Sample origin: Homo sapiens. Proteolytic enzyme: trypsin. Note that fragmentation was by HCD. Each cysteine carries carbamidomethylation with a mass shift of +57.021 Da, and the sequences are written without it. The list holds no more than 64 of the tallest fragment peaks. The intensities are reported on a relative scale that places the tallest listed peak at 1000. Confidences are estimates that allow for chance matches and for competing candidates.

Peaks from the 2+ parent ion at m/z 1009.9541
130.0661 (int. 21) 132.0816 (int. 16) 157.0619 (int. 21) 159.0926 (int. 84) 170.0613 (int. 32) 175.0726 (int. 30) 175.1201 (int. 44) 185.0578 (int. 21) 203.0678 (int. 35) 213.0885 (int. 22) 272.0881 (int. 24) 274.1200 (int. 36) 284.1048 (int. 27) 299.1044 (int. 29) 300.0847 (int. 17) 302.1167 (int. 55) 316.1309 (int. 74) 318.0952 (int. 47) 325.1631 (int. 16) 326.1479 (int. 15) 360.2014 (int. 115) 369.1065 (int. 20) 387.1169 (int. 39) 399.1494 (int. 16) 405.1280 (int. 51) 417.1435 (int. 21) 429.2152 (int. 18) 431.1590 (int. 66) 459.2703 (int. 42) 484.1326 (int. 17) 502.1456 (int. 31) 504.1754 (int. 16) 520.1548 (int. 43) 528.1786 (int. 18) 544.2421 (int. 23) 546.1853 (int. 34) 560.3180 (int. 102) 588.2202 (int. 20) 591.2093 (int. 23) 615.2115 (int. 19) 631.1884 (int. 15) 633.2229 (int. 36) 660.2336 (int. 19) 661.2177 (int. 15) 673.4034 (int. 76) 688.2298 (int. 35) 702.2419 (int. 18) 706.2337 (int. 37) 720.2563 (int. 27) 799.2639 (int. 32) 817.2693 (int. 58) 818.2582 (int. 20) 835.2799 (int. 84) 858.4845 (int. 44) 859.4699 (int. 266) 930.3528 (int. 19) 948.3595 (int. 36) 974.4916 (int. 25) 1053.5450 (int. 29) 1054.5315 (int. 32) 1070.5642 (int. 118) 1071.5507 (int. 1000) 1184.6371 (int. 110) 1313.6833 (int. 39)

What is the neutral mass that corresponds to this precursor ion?
2017.894 Da, where the mass equals 2 times (m/z − 1.00728).

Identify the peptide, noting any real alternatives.
DSSDDWEIPDGQ[Deamidated]ITVGQR 98%

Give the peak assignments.
159.0926: imm(W), 175.0726: a2, 175.1201: y1, 185.0578: b2-H2O, 203.0678: b2, 213.0885: int PD, 272.0881: b3-H2O, 274.1200: int DW-CO, 300.0847: int SDD-H2O, 302.1167: int DW, 316.1309: int WE, 318.0952: int SDD, 360.2014: y3, 387.1169: b4-H2O, 405.1280: b4, 417.1435: int DDW, 429.2152: int WEI, 431.1590: int DWE, 459.2703: y4, 502.1456: b5-H2O, 504.1754: int SDDW, 520.1548: b5, 544.2421: int DWEI, 546.1853: int DDWE, 560.3180: y5, 673.4034: y6, 688.2298: b6-H2O, 706.2337: b6, 817.2693: b7-H2O, 835.2799: b7, 859.4699: y8, 930.3528: b8-H2O, 948.3595: b8, 974.4916: y9, 1053.5450: y10-H2O, 1054.5315: y10-NH3, 1071.5507: y10, 1184.6371: y11, 1313.6833: y12

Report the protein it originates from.
Serine/threonine-protein kinase B-raf (BRAF, P15056), residues 445 to 462.

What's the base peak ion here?
m/z 1071.5507, ion y10, the last 10 residues (PDGQITVGQR), charge 1+.